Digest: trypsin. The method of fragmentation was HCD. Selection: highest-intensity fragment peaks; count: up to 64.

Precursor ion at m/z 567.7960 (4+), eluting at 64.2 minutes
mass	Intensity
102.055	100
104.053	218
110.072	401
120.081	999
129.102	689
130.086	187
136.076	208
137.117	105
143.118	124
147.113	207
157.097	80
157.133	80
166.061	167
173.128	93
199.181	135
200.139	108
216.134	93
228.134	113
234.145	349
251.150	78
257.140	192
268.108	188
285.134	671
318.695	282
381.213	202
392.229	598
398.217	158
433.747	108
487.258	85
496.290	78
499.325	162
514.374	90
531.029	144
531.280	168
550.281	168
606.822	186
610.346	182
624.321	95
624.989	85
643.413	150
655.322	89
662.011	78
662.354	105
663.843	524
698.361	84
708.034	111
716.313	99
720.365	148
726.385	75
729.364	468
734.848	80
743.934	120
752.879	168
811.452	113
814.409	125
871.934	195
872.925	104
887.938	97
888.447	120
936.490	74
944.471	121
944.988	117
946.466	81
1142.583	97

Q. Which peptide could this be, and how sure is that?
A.
1) FHLKDGIMNLNGRDYIFSK (99%)

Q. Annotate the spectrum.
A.
mz,ion
104.05,imm M
110.07,imm H
120.08,imm F
129.10,y1-H2O
130.09,y1-NH3
136.08,imm Y
147.11,y1
200.14,internal-NL-CO
216.13,y2-H2O
228.13,internal-NL
234.15,y2
251.15,internal-HL
257.14,a2
285.13,b2
381.21,y3
398.22,b3
531.03,y18⁴⁺
531.28,y18⁴⁺+i
550.28,y9²⁺
606.82,y10²⁺
624.32,y16³⁺
662.01,y17³⁺
663.84,y11²⁺
698.36,b6
720.37,y12-H2O²⁺
729.36,y12²⁺
811.45,b7
814.41,y14²⁺
871.93,y15²⁺
887.94,b15²⁺
888.45,b15²⁺+i